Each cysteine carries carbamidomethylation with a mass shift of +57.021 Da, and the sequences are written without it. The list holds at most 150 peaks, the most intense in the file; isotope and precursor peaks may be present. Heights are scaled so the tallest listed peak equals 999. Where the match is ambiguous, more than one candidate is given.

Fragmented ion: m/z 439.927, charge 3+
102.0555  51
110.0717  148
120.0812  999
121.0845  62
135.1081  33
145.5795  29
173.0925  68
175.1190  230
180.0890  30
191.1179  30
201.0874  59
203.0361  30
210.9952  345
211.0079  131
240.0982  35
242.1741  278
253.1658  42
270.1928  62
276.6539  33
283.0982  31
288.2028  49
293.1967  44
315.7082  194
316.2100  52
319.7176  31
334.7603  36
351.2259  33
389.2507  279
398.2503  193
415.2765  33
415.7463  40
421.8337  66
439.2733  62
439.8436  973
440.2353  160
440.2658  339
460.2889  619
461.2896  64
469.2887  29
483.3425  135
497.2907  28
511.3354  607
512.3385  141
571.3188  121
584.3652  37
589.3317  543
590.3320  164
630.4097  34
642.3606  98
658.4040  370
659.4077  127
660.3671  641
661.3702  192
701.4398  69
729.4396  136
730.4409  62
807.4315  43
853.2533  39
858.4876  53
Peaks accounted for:
120.0812  immonium F
660.3671  y6
460.2889  y4
511.3354  b4
589.3317  y5
658.4040  b5
389.2507  y3
175.1190  y1
398.2503  b3
661.3702  y6 13C
590.3320  y5 13C
512.3385  b4 13C
729.4396  b6
483.3425  a4
659.4077  b5 13C
571.3188  y5-H2O
642.3606  y6-H2O
173.0925  internal AT
461.2896  y4 13C
730.4409  b6 13C
270.1928  b2
121.0845  immonium F 13C
201.0874  internal AE
858.4876  b7
102.0555  immonium E
288.2028  y2
807.4315  y7
253.1658  b2-NH3
630.4097  a5
191.1179  b3-NH3(2+)
Candidate sequences:
* LRQIFAEATLR 99%
PTMs: none
Molecular formula: C59H100N18O16
Theoretical neutral mass: 1316.7565 Da
Cleavages seen: 9 of 10
Precursor neutral mass: 1316.759 Da

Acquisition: Organism: Homo sapiens. Experimental condition: strain: U2OS; material: cells; method: Q Exactive HF; fraction: F6. Digestion: trypsin. Fragmentation used: HCD.